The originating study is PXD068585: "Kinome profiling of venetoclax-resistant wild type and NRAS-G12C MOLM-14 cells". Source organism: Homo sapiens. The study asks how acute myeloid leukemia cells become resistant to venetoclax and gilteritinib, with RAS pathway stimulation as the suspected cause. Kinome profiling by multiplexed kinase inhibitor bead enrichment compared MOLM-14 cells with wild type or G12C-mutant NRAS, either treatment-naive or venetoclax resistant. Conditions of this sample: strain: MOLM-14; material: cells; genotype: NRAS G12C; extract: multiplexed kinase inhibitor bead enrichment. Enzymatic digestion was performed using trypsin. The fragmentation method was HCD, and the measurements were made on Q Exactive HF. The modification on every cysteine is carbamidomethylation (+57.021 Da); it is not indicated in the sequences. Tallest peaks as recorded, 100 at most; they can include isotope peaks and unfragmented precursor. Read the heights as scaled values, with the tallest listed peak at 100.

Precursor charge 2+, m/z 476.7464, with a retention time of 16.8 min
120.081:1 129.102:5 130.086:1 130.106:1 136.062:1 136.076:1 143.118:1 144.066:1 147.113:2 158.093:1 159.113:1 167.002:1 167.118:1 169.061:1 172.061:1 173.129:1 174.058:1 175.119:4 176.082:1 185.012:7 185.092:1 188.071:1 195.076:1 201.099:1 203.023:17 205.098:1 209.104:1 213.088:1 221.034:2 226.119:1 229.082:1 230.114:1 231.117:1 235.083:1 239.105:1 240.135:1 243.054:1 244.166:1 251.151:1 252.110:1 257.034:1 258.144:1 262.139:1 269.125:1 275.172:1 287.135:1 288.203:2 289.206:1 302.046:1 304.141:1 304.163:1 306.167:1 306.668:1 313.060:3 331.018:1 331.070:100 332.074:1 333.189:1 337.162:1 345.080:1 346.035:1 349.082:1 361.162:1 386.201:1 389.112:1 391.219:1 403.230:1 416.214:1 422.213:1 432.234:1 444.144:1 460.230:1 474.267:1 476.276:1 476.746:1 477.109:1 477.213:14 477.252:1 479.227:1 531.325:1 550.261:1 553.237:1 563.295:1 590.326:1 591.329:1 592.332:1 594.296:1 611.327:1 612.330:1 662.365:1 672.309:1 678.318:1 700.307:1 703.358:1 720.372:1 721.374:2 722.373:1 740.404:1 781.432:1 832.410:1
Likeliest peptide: (+42.01)-EGIHAQQK, probability 35%
Precursor neutral mass: 951.478 Da
Marked peaks: y1-H2O (129.102) | y1-NH3 (130.086) | y1-H2O isotope (130.106) | a1 (144.066) | y1 (147.113) | b1 (172.061) | b2 (229.082) | y2-NH3 (258.144) | y2 (275.172) | y5++ (306.167) | y5++ isotope (306.668) | y3-NH3 (386.201) | y7++ (391.219) | y3 (403.230) | y4 (474.267) | p++ (476.746) | b4 (479.227) | b5 (550.261) | y5-NH3 (594.296) | y5 (611.327) | y5 isotope (612.330) | b6 (678.318) | y7 (781.432)